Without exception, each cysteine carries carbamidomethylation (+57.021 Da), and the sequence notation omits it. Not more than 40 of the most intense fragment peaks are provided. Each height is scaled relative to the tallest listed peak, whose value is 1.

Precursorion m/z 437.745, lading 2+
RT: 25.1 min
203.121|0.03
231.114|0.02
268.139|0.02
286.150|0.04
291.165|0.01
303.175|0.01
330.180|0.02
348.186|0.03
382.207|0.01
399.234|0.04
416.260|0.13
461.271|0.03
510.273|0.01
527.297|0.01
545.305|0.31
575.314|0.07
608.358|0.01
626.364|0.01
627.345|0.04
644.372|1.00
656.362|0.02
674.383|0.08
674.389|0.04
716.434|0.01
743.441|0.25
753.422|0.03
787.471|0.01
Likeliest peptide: MVVELQR
Estimated probability: 99%
Mods: none
Monoisotopic mass: 873.4742 Da
Bonds covered: 5 of 6
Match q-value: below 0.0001
From protein: Multifunctional fatty acid oxidation complex subunit alpha FadJ (CCNA_00074, A0A0H3C4F3)
Position in protein: 585-591
Residues whose order the peaks leave open: Q6-R7
Fragment annotation:
* 303.175 = y2
* 416.260 = y3
* 545.305 = y4
* 644.372 = y5
* 743.441 = y6
* 231.114 = b2
* 330.180 = b3
* 286.150 = y2-NH3
* 399.234 = y3-NH3
* 527.297 = y4-H2O
* 626.364 = y5-H2O
* 627.345 = y5-NH3
* 203.121 = a2

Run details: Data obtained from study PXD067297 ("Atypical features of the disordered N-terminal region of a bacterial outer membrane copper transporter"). Biological source: Caulobacter vibrioides NA1000. The sample: strain: NA1000; medium: PYE. Digestion: trypsin. The instrument used was timsTOF Pro.